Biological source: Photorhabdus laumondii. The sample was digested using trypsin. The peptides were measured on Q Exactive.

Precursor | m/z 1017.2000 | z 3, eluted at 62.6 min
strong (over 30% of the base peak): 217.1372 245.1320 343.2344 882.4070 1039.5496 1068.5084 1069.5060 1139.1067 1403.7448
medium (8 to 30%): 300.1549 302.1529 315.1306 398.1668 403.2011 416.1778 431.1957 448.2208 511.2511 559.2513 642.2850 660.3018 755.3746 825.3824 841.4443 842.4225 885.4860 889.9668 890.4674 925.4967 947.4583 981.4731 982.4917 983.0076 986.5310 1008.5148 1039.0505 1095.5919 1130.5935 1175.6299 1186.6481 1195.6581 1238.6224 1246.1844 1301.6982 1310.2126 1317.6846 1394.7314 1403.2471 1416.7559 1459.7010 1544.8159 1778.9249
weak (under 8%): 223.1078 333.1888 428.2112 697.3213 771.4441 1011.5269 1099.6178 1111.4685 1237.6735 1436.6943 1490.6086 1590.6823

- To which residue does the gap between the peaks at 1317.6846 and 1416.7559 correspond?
  Difference 99.0713, in line with valine (V) (residue mass 99.0684).

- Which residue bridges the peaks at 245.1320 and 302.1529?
  That is a gap of 57.0209, so it matches glycine (G) (residue mass 57.0215).

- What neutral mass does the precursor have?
  M = (m/z − 1.00728) × 3 = 3048.578 Da.

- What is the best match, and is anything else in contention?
  MIGEQTISILNAPHQVMSLTNTNNVPVK [0.99]

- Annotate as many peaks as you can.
  343.2344 → y3
771.4441 → y7
885.4860 → y8
986.5310 → y9
1099.6178 → y10
1186.6481 → y11
1317.6846 → y12
1416.7559 → y13
1544.8159 → y14
841.4443 → y15++
1778.9249 → y16
889.9668 → y16++
925.4967 → y17++
982.4917 → y18++
1039.0505 → y19++
1095.5919 → y20++
1139.1067 → y21++
1195.6581 → y22++
1246.1844 → y23++
1310.2126 → y24++
1403.2471 → y26++
245.1320 → b2
302.1529 → b3
431.1957 → b4
559.2513 → b5
660.3018 → b6
1130.5935 → y21-NH3++
1237.6735 → y23-NH3++
1301.6982 → y24-NH3++
1394.7314 → y26-NH3++
642.2850 → b6-H2O
755.3746 → b7-H2O
842.4225 → b8-H2O
1238.6224 → b23-H2O++
217.1372 → a2
403.2011 → a4
1011.5269 → precursor-NH3+++
300.1549 → IGE internal
315.1306 → GEQ internal
416.1778 → GEQT internal
428.2112 → IGEQ internal
890.4674 → y16++ 13C
983.0076 → y18++ 13C
1039.5496 → y19++ 13C
1403.7448 → y26++ 13C

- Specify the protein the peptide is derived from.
  Autotransporter domain-containing protein (GPY51_04790, A0A6L9JJC8), residues 343 to 370.

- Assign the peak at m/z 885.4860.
  It is y8 at m/z 885.4860: the last 8 residues (NTNNVPVK), charge 1+.